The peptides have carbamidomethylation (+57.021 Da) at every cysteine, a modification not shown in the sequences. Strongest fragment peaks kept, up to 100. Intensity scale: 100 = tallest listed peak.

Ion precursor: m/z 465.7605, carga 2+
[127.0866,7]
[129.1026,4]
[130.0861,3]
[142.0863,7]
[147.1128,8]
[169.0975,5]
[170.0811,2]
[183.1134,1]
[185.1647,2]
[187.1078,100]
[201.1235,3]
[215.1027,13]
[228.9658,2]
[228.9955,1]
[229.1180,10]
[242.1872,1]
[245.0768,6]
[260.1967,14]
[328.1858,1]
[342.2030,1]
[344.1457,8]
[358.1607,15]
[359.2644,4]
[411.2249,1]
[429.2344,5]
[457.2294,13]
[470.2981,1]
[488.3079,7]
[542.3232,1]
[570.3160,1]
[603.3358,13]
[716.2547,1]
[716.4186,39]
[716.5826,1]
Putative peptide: DVLDEVIK
Assignment confidence: very strong
Formula: C41H71N9O15 | Mass error: -0.6 ppm | Precursor neutral mass: 929.506 Da | Residues whose order the peaks leave open: D1-V2
Annotated peaks:
y(1)-H2O: 129.1026
y(1)-NH3: 130.0861
y(1): 147.1128
a(2): 187.1078
LD-CO internal: 201.1235
b(2): 215.1027
LD internal: 229.1180
y(2)-H2O: 242.1872
DE internal: 245.0768
y(2): 260.1967
b(3): 328.1858
EVI internal: 342.2030
DEV internal: 344.1457
LDE internal: 358.1607
y(3): 359.2644
VLDE internal: 457.2294
y(4)-H2O: 470.2981
y(4): 488.3079
y(5): 603.3358
y(6): 716.4186

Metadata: The sample: organism: Metallosphaera javensis; material: whole cells; treatment: none (host monoculture). The peptides come from proteins digested with trypsin. Acquisition details: instrument Orbitrap Exploris 480, fragmentation HCD.